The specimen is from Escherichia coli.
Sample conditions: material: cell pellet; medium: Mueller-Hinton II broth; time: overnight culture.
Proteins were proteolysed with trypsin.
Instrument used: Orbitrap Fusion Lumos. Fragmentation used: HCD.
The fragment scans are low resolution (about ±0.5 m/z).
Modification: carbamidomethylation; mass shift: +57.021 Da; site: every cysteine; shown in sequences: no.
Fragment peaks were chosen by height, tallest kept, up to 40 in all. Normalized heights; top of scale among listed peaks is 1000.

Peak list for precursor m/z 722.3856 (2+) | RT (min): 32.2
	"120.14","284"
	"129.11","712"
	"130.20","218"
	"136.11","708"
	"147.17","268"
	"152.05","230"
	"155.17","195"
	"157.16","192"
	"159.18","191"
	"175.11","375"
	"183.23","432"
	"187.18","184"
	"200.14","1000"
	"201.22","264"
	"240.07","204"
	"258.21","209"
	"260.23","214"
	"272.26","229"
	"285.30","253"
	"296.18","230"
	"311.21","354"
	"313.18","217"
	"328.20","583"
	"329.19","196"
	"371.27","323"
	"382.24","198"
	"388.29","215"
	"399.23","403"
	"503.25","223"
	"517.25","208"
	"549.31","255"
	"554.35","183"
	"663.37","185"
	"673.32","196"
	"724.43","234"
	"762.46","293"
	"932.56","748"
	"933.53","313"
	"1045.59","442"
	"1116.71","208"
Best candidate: AQQAIGLNMEQIK
Chance of being right: 0.99
Modified residues: none
Elemental formula: C61H106N18O20S
Theoretical neutral mass: 1442.7551 Da
Precursor mass error: +1.0 ppm
Explained intensity: 52%
Bond coverage: 9 of 12
Source protein: Cytochrome c-552 (nrfA, P0ABL0)
Position in protein: 440-452
Species: Escherichia coli
Residues the ladder does not order: A1-Q2, G6-L7, N8-M9
Assignments:
	"120.14","284" [n/a]
	"129.11","712" [y1-H2O]
	"130.20","218" [n/a]
	"136.11","708" [n/a]
	"147.17","268" [y1]
	"152.05","230" [n/a]
	"155.17","195" [n/a]
	"157.16","192" [n/a]
	"159.18","191" [n/a]
	"175.11","375" [n/a]
	"183.23","432" [n/a]
	"187.18","184" [n/a]
	"200.14","1000" [b2]
	"201.22","264" [n/a]
	"240.07","204" [n/a]
	"258.21","209" [n/a]
	"260.23","214" [y2]
	"272.26","229" [n/a]
	"285.30","253" [n/a]
	"296.18","230" [n/a]
	"311.21","354" [b3-NH3]
	"313.18","217" [n/a]
	"328.20","583" [b3]
	"329.19","196" [n/a]
	"371.27","323" [a4 or y3-NH3]
	"382.24","198" [b4-NH3]
	"388.29","215" [y3]
	"399.23","403" [b4]
	"503.25","223" [n/a]
	"517.25","208" [y4]
	"549.31","255" [n/a]
	"554.35","183" [n/a]
	"663.37","185" [n/a]
	"673.32","196" [n/a]
	"724.43","234" [n/a]
	"762.46","293" [y6]
	"932.56","748" [y8]
	"933.53","313" [y8 M+1]
	"1045.59","442" [y9]
	"1116.71","208" [y10]